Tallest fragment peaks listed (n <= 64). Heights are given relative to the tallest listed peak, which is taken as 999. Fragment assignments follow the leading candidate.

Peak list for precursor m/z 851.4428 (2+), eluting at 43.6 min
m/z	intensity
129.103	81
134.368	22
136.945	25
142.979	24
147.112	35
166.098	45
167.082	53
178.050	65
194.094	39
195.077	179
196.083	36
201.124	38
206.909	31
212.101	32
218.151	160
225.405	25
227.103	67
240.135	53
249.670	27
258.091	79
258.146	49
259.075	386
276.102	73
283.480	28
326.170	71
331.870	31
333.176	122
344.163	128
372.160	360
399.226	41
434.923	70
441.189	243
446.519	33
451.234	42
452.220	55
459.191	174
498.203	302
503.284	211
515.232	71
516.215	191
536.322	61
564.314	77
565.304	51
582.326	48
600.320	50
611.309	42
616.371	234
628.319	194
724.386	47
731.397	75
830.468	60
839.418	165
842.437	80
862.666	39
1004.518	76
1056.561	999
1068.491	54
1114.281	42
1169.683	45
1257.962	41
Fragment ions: y1-H2O = 129.103; y1 = 147.112; y2-NH3 = 201.124; b2-CH4SO = 212.101; y2 = 218.151; internal PE = 227.103; internal LSG-H2O = 240.135; b2-H2O = 258.091; internal LSG = 258.146; b2-NH3 = 259.075; b2 = 276.102; internal PEV = 326.170; y3 = 333.176; b3-NH3 = 372.160; internal DLGI = 399.226; b4-NH3 = 459.191; y5 = 503.284; b5-H2O = 515.232; b5-NH3 = 516.215; b6-CH4SO = 582.326; internal PEVDLG = 611.309; y6 = 616.371; b6-H2O = 628.319; y7 = 731.397; y8 = 830.468; p-H2O^2+ = 842.437; y10 = 1056.561; b10-H2O = 1068.491
Proposed peptide: QM[+15.9949]LSGIPEVDLGIDAK 0.99
Precursor error: +3.3 ppm | Bonds covered: 9 of 15 | Source protein: Splicing factor C9orf78 (C9orf78, Q9NZ63) | Position in protein: 168-183 | Neutral mass: 1700.871 Da | Stretches of unproven order: Q1-M2, L3-I6, P7-E8, G12-I13

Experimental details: The biological material was derived from Homo sapiens. Fragmented using HCD.